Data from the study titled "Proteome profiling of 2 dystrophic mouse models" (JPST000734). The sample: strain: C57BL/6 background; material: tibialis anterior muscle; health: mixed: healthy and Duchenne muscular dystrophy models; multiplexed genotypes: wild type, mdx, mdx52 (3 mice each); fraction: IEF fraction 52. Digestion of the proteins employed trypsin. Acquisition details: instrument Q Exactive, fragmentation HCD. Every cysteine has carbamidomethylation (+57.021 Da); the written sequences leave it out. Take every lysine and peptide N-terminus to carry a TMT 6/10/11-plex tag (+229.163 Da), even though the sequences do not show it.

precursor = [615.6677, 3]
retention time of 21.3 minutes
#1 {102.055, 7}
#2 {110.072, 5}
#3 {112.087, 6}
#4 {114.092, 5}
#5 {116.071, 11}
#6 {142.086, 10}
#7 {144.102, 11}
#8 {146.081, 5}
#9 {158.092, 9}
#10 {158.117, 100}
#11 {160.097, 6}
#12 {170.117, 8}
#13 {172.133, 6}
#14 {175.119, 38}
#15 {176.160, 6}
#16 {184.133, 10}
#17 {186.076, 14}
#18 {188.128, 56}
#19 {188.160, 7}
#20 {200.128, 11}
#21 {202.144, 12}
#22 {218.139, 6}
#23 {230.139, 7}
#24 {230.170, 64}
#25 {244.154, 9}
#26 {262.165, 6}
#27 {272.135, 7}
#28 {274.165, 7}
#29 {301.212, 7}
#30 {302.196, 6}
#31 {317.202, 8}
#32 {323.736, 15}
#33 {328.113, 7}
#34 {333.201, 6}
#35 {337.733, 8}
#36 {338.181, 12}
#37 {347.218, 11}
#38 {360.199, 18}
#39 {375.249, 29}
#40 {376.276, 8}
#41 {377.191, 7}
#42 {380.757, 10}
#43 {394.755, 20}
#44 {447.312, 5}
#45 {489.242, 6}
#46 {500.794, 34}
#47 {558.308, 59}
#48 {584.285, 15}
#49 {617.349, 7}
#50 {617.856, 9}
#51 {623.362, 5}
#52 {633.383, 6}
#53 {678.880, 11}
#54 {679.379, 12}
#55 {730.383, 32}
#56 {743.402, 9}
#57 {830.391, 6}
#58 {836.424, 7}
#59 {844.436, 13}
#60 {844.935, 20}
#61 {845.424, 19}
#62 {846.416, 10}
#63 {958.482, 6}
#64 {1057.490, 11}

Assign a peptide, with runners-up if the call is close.
* SKNPDDLQEANR, confident, 99%

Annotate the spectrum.
102.055 (imm E); 112.087 (imm R-NH3); 158.092 (y1-NH3+); 175.119 (y1+); 230.170 (intact tag); 272.135 (y2-NH3+); 317.202 (b1+); 328.113 (int. PDD); 337.733 (b2++); 360.199 (y3+); 394.755 (b3++); 489.242 (y4+); 500.794 (b5++); 558.308 (b6++); 678.880 (b8++); 679.379 (b8++ iso1); 730.383 (y6+); 743.402 (b9++); 1057.490 (y9+)

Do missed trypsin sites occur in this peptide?
After K2; 1 in total.